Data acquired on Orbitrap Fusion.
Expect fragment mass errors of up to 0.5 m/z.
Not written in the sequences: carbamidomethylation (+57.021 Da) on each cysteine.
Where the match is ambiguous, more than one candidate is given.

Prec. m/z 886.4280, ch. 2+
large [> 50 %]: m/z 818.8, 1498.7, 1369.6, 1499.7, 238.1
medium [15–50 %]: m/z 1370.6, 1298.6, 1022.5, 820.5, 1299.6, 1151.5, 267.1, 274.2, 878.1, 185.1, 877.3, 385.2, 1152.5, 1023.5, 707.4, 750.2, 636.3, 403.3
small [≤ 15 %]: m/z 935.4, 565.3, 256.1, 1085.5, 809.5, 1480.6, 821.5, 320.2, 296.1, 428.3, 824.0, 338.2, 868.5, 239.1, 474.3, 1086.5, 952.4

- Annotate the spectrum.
  185.1 -> y1 +R(+10) | 428.3 -> y3 +QD | 565.3 -> y4 +H | 636.3 -> y5 +A | 707.4 -> y6 +A | 820.5 -> y7 +L | 935.4 -> y8 +D | 1022.5 -> y9 +S | 1151.5 -> y10 +E | 1298.6 -> y11 +F | 1369.6 -> y12 +A | 1498.7 -> y13 +E | 818.8 -> y14(2+) +H | 274.2 -> b2 +K(+8)H | 403.3 -> b3 +E | 474.3 -> b4 +A | 952.4 -> b8 | 1480.6 -> y13-H2O | 256.1 -> b2-H2O | 385.2 -> b3-H2O | 750.2 -> b6 or y13(2+) | 877.3 -> precursor-H2O(2+) | 821.5 -> y7 isotope | 1023.5 -> y9 isotope | 1152.5 -> y10 isotope | 1299.6 -> y11 isotope | 1370.6 -> y12 isotope | 1499.7 -> y13 isotope

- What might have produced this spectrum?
  #1 K(+8)HEAFESDLAAHQDR(+10), confident, 99%

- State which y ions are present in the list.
  y1, y3, y4, y5, y6, y7, y8, y9, y10, y11, y12, y13 and y14.

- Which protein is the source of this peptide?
  Alpha-actinin-1 (ACTN1, P12814), residues 436 to 450; it is shared, with other genes numbering 2.

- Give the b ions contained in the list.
  b2, b3, b4 and b8.

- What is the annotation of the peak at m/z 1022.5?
  Ion y9 is the peak at m/z 1022.5: the last 9 residues (SDLAAHQDR), charge 1+.